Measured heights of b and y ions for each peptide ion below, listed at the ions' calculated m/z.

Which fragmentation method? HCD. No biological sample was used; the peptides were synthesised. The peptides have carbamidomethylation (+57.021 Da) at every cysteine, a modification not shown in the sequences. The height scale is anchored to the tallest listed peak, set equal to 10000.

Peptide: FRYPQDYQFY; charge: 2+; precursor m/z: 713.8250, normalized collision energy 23
* 182.08 → 2500 [y1]
* 304.18 → 1200 [b2]
* 329.15 → 8398 [y2]
* 404.19 → 300 [b6²⁺]
* 457.21 → 900 [y3]
* 467.24 → 1200 [b3]
* 485.72 → 1200 [b7²⁺]
* 549.75 → 6201 [b8²⁺]
* 564.29 → 100 [b4]
* 620.27 → 300 [y4]
* 623.29 → 9199 [b9²⁺]
* 692.35 → 1600 [b5]
* 807.38 → 2100 [b6]
* 960.41 → 700 [y7]
* 970.44 → 2700 [b7]
* 1098.50 → 10000 [b8]
* 1123.47 → 800 [y8]
* 1245.57 → 1600 [b9]

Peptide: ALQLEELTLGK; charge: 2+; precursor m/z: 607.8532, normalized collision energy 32
* 147.11 → 500 [y1]
* 185.13 → 4600 [b2]
* 204.13 → 3301 [y2]
* 313.19 → 5000 [b3]
* 317.22 → 2700 [y3]
* 395.22 → 100 [y7²⁺]
* 418.27 → 3899 [y4]
* 426.27 → 600 [b4]
* 515.79 → 600 [y9²⁺]
* 531.35 → 2300 [y5]
* 555.31 → 400 [b5]
* 572.33 → 100 [y10²⁺]
* 660.39 → 3799 [y6]
* 684.36 → 300 [b6]
* 789.44 → 7900 [y7]
* 902.52 → 10000 [y8]
* 1030.58 → 3999 [y9]

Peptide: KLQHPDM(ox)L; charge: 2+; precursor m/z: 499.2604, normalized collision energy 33
* 132.10 → 741 [y1]
* 242.19 → 926 [b2]
* 279.14 → 3888 [y2]
* 360.20 → 7961 [b6²⁺]
* 370.24 → 1482 [b3]
* 394.16 → 1296 [y3]
* 433.71 → 2407 [b7²⁺]
* 491.22 → 7590 [y4]
* 507.30 → 10000 [b4]
* 628.28 → 1482 [y5]
* 719.38 → 2778 [b6]
* 756.33 → 741 [y6]
* 866.42 → 741 [b7]
* 869.42 → 2037 [y7]

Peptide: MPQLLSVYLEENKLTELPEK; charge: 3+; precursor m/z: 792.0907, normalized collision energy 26
* 147.11 → 1250 [y1]
* 229.10 → 1250 [b2]
* 357.16 → 3749 [b3]
* 373.21 → 7499 [y3]
* 470.24 → 3749 [b4]
* 486.29 → 3749 [y4]
* 536.31 → 625 [y9²⁺]
* 583.33 → 2500 [b5]
* 600.83 → 625 [y10²⁺]
* 615.33 → 625 [y5]
* 665.35 → 625 [y11²⁺]
* 716.38 → 3125 [y6]
* 721.89 → 1250 [y12²⁺]
* 769.43 → 625 [b7]
* 773.40 → 625 [b13²⁺]
* 803.42 → 3749 [y13²⁺]
* 829.47 → 3125 [y7]
* 852.96 → 1875 [y14²⁺]
* 880.47 → 625 [b15²⁺]
* 896.47 → 9379 [y15²⁺]
* 932.49 → 625 [b8]
* 944.99 → 625 [b16²⁺]
* 953.01 → 10000 [y16²⁺]
* 1001.53 → 625 [b17²⁺]
* 1009.56 → 8125 [y17²⁺]
* 1071.60 → 1250 [y9]
* 1073.59 → 6251 [y18²⁺]
* 1122.11 → 6877 [y19²⁺]
* 1200.65 → 1250 [y10]
* 1329.69 → 625 [y11]

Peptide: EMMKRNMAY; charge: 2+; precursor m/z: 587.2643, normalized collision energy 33
* 182.08 → 4500 [y1]
* 253.12 → 2100 [y2]
* 261.09 → 3799 [b2]
* 391.70 → 700 [y6²⁺]
* 395.69 → 400 [b6²⁺]
* 457.22 → 2700 [y7²⁺]
* 461.21 → 700 [b7²⁺]
* 496.73 → 3301 [b8²⁺]
* 522.74 → 3501 [y8²⁺]
* 654.30 → 4299 [y5]
* 676.33 → 600 [b5]
* 782.40 → 5498 [y6]
* 790.37 → 1100 [b6]
* 913.44 → 10000 [y7]
* 921.41 → 1100 [b7]
* 992.45 → 1500 [b8]
* 1044.48 → 600 [y8]

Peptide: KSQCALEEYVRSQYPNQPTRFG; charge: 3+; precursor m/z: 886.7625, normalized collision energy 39
* 216.13 → 2791 [b2]
* 223.11 → 1628 [y2]
* 344.19 → 698 [b3]
* 379.21 → 2325 [y3]
* 577.31 → 7445 [y5]
* 688.34 → 2094 [b6]
* 705.37 → 1861 [y6]
* 725.86 → 1628 [y12²⁺]
* 775.40 → 931 [y13²⁺]
* 790.38 → 698 [b13²⁺]
* 819.41 → 1396 [y7]
* 856.93 → 5349 [y14²⁺]
* 916.46 → 10000 [y8]
* 921.45 → 5349 [y15²⁺]
* 985.97 → 3257 [y16²⁺]
* 1042.51 → 3722 [y17²⁺]
* 1078.03 → 5349 [y18²⁺]
* 1079.53 → 2558 [y9]
* 1158.05 → 4884 [y19²⁺]
* 1207.59 → 931 [y10]
* 1222.08 → 1628 [y20²⁺]
* 1265.59 → 5582 [y21²⁺]
* 1294.62 → 2094 [y11]

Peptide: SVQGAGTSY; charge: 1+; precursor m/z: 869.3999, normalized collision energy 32
* 182.08 → 1899 [y1]
* 187.11 → 6401 [b2]
* 269.11 → 10000 [y2]
* 315.17 → 8198 [b3]
* 370.16 → 2400 [y3]
* 372.19 → 9902 [b4]
* 443.22 → 4199 [b5]
* 500.25 → 1300 [b6]
* 555.24 → 2100 [y6]
* 601.29 → 1400 [b7]
* 683.30 → 2800 [y7]